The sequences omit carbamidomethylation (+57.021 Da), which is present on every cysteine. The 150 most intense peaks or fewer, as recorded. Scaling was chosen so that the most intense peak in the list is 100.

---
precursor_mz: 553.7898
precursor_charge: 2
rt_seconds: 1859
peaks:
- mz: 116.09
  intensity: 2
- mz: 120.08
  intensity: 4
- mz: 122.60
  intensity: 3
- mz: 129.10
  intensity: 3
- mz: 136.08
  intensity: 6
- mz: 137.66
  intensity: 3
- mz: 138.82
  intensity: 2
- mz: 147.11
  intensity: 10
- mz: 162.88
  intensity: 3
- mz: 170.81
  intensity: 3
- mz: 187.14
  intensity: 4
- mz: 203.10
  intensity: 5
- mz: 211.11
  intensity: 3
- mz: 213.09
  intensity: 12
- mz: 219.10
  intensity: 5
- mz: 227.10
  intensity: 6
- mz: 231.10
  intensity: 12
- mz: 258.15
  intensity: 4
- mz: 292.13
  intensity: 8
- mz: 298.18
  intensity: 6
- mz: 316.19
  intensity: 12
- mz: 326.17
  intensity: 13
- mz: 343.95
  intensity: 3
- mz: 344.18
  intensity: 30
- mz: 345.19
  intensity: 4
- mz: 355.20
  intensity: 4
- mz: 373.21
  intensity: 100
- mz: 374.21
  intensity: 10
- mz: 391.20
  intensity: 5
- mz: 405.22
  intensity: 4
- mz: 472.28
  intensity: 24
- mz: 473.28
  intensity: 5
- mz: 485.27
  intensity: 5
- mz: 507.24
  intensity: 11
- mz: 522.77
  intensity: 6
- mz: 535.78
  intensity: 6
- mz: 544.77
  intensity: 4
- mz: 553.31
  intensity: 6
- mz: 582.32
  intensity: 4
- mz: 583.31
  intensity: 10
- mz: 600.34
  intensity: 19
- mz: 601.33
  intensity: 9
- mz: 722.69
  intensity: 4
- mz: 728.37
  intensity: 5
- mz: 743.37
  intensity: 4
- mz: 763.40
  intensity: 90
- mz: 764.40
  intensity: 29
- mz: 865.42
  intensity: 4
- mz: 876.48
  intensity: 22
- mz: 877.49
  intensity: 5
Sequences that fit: {"(fo)-TTLYQVPEK": 0.90}
Mods: formylation on the N-terminus
Error: -0.4 ppm
Intensity explained: 83%
Bond coverage: 6 of 8
From protein: Uncharacterized protein (FEAC_24950, A0A0D8FU75)
Location: 81-89
Protein's organism: Ferrimicrobium acidiphilum
Observed mass: 1105.565 Da
Matched peaks: 147.11 y1+ | 373.21 y3+ | 472.28 y4+ | 600.34 y5+ | 763.40 y6+ | 876.48 y7+ | 231.10 b2+ | 344.18 b3+ | 507.24 b4+ | 129.10 y1-H2O+ | 258.15 y2-H2O+ | 355.20 y3-H2O+ | 582.32 y5-H2O+ | 583.31 y5-NH3+ | 213.09 b2-H2O+ | 326.17 b3-H2O+ | 203.10 a2+ | 316.19 a3+ | 227.10 internal PE | 292.13 internal YQ | 391.20 internal YQV | 405.22 internal LYQ | 136.08 Y immonium | 345.19 b3+ M+1 | 374.21 y3+ M+1 | 473.28 y4+ M+1 | 764.40 y6+ M+1 | 877.49 y7+ M+1

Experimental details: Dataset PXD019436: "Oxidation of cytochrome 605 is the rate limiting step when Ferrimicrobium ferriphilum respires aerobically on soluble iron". The material is from Ferrimicrobium acidiphilum DSM 19497. Proteins were proteolysed with trypsin. Spectra were acquired by HCD fragmentation; the instrument was Orbitrap Fusion.